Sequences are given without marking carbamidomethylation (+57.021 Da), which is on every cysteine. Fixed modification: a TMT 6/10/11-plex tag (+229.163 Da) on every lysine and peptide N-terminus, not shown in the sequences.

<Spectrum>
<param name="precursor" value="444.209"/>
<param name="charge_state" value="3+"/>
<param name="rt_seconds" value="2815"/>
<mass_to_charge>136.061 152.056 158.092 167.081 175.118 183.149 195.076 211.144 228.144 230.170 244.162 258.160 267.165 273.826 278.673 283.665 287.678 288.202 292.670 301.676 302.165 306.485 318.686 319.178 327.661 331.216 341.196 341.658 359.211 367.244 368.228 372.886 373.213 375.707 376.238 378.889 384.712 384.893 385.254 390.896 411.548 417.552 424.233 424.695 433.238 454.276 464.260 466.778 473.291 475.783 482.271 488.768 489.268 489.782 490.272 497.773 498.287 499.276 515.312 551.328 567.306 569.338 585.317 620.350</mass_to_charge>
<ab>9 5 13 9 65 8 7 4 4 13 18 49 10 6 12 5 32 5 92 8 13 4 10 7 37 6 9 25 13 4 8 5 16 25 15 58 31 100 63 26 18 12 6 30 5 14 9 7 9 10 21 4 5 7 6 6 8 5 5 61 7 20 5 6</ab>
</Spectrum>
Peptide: ERS[Phospho]PS[Phospho]PLR (0.99)
PTMs: phosphorylation on S3 and phosphorylation on S5
Chemical formula: C47[13C]4H90N15[15N]O21P2
Share of listed intensity explained: 45%
From protein: Calcium-regulated heat-stable protein 1 (CARHSP1, Q9Y2V2)
Position in protein: 28-35
Species: Homo sapiens
Neutral mass: 1329.605 Da
Stretches of unproven order: P4-S5
Ions assigned:
m/z 158.092: y1-NH3
m/z 175.118: y1
m/z 183.149: internal-PL-CO
m/z 211.144: internal-PL
m/z 230.170: whole tag
m/z 258.160: b2++
m/z 288.202: y2
m/z 292.670: b3-H3PO4++
m/z 331.216: a1
m/z 341.196: b4-H3PO4++
m/z 341.658: b3++
m/z 359.211: b1
m/z 367.244: y3-H2O
m/z 368.228: y3-NH3
m/z 385.254: y3
m/z 411.548: parent-H3PO4+++
m/z 424.695: b5-H3PO4++
m/z 454.276: y4-H3PO4
m/z 498.287: b2-NH3
m/z 515.312: b2
m/z 551.328: y5-H3PO4

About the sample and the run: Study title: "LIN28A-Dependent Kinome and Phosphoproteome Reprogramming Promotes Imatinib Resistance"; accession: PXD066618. Sample from Homo sapiens. The study compares the proteome and phosphoproteome of the K562 chronic myeloid leukemia cell line with an imatinib-resistant derivative (ImR), cultured with or without imatinib, to find mediators of tyrosine kinase inhibitor resistance. Further TMT plexes compare ImR cells with LIN28A shRNA knockdown against scrambled control, and K562 cells overexpressing LIN28A against empty vector. Each run is a high-pH fraction of one multiplexed TMT-11plex pool, so conditions are mixed within each run. Sample conditions: material: cells; medium: IMDM with GlutaMAX and 10% fetal bovine serum; extract: pSer/pThr phosphopeptides (Ti4+-IMAC). Peptides were generated by digestion with trypsin. The peptide ions were fragmented by HCD; the mass spectrometer was Q Exactive Plus.